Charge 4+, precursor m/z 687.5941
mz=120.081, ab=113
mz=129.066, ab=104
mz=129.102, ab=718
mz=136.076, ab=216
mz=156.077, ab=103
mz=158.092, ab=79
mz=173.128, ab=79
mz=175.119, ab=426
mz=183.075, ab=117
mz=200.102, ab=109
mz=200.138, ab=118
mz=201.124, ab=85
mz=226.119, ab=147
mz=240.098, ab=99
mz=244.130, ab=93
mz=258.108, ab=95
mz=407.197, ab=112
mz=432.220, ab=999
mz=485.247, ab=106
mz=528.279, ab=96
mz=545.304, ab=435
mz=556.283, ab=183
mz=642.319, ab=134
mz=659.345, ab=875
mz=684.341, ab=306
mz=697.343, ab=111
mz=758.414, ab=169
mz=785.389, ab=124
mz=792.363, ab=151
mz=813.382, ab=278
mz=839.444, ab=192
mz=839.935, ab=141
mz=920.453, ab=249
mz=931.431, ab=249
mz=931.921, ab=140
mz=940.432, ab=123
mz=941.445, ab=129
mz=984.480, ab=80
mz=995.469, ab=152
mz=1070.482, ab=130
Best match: AQREAQEQEPYRPYDKVNIGAER (prob. 99%)
Mods: none
Theoretical neutral mass: 2746.3423 Da
Error: +1.8 ppm
Share of listed intensity explained: 74%
Backbone bonds with an ion: 13 of 22
Neutral mass: 2746.347 Da
Residues the ladder does not order: A1-Q2, R3-E4, P10-D15, G20-E22
Fragment assignments:
175.119: y1
432.220: y4
545.304: y5
659.345: y6
758.414: y7
839.444: y14^2
200.102: b2
485.247: b4
556.283: b5
684.341: b6
813.382: b7
407.197: b7^2
941.445: b8
1070.482: b9
931.431: b15^2
995.469: b16^2
158.092: y1-17
528.279: y5-17
642.319: y6-17
183.075: b2-17
785.389: a7
129.066: int. GA
240.098: int. QE-18
244.130: int. DK
258.108: int. QE
792.363: int. PYRPYD
136.076: Y immonium

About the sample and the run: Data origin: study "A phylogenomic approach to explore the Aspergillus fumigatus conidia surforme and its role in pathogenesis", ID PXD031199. Experimental condition: material: conidial surface peptides (trypsin shaving); medium: potato dextrose agar. The proteins underwent trypsin digestion. Spectra from Q Exactive HF.